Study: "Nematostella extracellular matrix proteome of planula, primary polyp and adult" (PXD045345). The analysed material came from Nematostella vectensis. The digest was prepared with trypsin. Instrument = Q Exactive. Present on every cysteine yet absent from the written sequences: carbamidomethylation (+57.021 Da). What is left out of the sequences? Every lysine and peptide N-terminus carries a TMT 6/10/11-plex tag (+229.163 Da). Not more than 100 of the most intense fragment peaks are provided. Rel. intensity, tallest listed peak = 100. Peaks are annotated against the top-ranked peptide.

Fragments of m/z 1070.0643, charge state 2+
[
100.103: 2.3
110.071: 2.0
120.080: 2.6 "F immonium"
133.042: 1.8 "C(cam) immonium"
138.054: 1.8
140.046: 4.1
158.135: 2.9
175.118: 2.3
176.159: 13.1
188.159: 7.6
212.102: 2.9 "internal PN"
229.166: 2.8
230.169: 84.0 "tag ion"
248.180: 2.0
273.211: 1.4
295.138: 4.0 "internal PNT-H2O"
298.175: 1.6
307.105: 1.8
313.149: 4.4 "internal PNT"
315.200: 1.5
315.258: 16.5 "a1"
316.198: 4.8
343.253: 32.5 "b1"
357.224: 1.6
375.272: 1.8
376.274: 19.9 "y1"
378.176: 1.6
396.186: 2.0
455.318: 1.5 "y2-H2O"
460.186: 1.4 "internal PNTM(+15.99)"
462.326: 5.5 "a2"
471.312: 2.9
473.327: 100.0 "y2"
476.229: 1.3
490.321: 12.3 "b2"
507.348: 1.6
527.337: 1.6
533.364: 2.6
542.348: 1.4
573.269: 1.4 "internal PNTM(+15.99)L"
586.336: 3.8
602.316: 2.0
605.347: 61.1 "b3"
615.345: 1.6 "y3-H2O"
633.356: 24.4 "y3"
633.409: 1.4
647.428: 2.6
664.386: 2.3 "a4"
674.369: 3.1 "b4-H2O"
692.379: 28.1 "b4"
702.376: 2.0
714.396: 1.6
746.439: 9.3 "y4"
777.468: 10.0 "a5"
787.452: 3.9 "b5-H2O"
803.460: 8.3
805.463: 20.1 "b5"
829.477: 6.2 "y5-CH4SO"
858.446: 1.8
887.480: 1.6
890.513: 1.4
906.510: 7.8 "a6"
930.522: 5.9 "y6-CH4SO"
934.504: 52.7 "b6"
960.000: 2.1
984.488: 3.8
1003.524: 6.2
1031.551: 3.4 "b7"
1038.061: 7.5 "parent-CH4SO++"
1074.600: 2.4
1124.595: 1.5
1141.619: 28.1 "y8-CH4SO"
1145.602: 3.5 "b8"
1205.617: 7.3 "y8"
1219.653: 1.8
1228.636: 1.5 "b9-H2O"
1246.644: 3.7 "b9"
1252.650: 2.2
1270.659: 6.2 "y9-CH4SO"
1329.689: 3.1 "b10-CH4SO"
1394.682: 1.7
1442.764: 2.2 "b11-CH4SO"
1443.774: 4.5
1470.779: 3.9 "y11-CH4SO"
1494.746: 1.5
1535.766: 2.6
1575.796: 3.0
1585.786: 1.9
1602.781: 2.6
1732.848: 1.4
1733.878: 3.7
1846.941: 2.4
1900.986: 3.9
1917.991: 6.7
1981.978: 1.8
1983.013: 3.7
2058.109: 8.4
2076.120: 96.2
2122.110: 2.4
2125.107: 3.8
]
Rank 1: LFDSIEPNTM(+15.99)LCPK [99%]
PTMs: oxidation on M10
Theoretical neutral mass: 2138.1157 Da
Matched intensity: 69%
Backbone bonds with an ion: 13 of 13
Measured neutral mass: 2138.114 Da
Residues whose order the peaks leave open: none